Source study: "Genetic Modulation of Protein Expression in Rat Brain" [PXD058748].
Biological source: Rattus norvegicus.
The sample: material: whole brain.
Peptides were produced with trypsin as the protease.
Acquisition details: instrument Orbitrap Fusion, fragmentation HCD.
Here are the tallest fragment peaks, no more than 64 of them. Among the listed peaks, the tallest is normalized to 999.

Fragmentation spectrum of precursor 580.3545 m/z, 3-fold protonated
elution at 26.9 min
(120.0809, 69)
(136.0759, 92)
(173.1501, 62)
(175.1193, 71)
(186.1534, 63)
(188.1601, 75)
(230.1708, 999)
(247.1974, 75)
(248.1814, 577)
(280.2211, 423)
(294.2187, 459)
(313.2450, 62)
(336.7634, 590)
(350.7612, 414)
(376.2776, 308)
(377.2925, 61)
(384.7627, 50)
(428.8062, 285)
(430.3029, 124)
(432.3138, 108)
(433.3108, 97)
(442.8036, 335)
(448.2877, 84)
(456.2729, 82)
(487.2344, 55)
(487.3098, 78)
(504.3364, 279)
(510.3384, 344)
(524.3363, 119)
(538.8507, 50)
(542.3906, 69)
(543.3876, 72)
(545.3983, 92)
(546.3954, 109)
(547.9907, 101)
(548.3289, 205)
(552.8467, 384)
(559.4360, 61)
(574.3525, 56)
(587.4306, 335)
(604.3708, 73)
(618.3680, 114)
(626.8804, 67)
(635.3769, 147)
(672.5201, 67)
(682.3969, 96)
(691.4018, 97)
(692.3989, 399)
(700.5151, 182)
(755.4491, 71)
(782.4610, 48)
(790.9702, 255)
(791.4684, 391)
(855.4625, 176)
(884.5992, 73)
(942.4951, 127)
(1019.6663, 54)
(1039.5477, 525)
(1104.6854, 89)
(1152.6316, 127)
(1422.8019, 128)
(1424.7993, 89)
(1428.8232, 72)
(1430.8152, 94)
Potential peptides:
1. [TMT6plex]-K[TMT6plex]LPSYGMQK[TMT6plex] (very high)
Modifications: a TMT 6/10/11-plex tag on the N-terminus, a TMT 6/10/11-plex tag on K1 and a TMT 6/10/11-plex tag on K9
Elemental formula: C71[13C]12H138N15[15N]3O19S
Calculated mass: 1738.0420 Da
Share of listed intensity explained: 52%
Backbone bonds with an ion: 8 of 8
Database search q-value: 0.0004
Protein match: ATP-dependent DNA/RNA helicase DHX36 (Dhx36, D4A2Z8)
Location: 198-206
Organism: Rattus norvegicus
Order taken from the database: none
Assigned peaks: y1 (376.2776) | y2 (504.3364) | y3 (635.3769) | y4 (692.3989) | y5 (855.4625) | y6 (942.4951) | y7 (1039.5477) | y8 (1152.6316) | b1 (587.4306) | b1^2+ (294.2187) | b2 (700.5151) | b2^2+ (350.7612) | b4 (884.5992) | b4^2+ (442.8036) | b5^2+ (524.3363) | b6 (1104.6854) | b6^2+ (552.8467) | b7^2+ (618.3680) | b8^2+ (682.3969) | y2-NH3 (487.3098) | a1 (559.4360) | a2 (672.5201) | parent-H2O^3+ (574.3525) | imm Y (136.0759) | tag ion (230.1708)